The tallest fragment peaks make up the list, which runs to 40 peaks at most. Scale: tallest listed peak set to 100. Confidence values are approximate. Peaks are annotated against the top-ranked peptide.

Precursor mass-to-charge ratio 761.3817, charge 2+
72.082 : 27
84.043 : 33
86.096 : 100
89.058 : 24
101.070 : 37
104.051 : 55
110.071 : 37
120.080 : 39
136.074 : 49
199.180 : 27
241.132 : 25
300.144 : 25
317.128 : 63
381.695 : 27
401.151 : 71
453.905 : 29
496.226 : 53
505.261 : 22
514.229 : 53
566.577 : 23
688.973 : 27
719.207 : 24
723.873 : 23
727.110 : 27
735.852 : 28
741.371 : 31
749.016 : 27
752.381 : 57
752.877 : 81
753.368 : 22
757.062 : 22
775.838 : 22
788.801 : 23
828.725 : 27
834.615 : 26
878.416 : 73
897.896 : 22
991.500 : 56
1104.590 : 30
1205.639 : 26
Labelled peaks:
878.416,y7
991.500,y8 +L
1104.590,y9 +I
1205.639,y10 +T
317.128,b3 +QGM
401.151,b4-17
514.229,b5-17
741.371,b7-18
101.070,a1
752.381,prec-18^2
752.877,prec-17^2
86.096,imm(L/I)
104.051,imm(M)
What it could be:
#1 QGMTILDALM[+15.9949]WAR, fairly high
Formula: C66H108N18O19S2; Share of listed intensity explained: 49%; Cleavages seen: 4 of 12; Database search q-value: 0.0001; From protein: Succinate dehydrogenase (sdhB, I3R8D6); Position in protein: 83-95; Species: Haloferax mediterranei

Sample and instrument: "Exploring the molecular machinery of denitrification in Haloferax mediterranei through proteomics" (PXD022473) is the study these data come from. Source organism: Haloferax mediterranei ATCC 33500. For digestion, trypsin was used. The peptide ions were fragmented by CID.